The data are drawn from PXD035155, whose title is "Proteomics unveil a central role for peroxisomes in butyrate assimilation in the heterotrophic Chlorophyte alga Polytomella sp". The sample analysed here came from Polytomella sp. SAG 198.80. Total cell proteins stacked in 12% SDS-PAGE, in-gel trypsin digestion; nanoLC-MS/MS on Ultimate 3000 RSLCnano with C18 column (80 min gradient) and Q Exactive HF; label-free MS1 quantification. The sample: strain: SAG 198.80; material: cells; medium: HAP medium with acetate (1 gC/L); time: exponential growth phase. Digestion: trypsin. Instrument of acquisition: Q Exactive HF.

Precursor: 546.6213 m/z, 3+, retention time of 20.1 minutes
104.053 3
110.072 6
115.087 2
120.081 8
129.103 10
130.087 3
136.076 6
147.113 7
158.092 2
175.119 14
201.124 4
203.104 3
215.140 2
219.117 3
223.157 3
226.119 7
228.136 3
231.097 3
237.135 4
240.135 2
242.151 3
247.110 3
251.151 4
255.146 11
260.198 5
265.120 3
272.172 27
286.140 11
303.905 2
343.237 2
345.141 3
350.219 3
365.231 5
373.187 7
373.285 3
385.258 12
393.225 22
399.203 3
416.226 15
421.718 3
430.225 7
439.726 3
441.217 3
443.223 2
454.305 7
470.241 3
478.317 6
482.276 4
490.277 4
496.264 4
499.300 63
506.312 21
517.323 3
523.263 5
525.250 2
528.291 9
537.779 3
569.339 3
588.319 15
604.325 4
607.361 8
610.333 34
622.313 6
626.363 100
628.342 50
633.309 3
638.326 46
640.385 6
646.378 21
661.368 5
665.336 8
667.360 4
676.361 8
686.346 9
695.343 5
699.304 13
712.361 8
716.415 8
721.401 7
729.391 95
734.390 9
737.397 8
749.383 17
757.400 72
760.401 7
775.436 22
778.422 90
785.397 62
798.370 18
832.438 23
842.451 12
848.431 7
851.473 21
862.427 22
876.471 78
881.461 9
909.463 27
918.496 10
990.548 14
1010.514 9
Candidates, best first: {"GVVHITGGGMTENIPR": "99%"}
Modified residues: none | Matched intensity: 39% | Cleavages seen: 11 of 15 | Protein: Phosphoribosylformylglycinamidine cyclo-ligase (PPAR00522_LOCUS17058, A0A7S0VJZ2) | Location: 268-283 | Precursor neutral mass: 1636.842 Da | Order taken from the database: G1-H4
Explained peaks:
- y1, 175.119
- y2, 272.172
- y3, 385.258
- y4, 499.300
- y5, 628.342
- y6, 729.391
- b4, 393.225
- b5, 506.312
- b6, 607.361
- b8, 721.401
- b9, 778.422
- b10, 909.463
- b11, 1010.514
- y1-NH3, 158.092
- y2-NH3, 255.146
- y4-NH3, 482.276
- y5-H2O, 610.333
- y6-NH3, 712.361
- y7-H2O++, 421.718
- a2, 129.103
- a4, 365.231
- a5, 478.317
- internal-TEN, 345.141
- internal-VHI, 350.219
- immonium M, 104.053
- immonium H, 110.072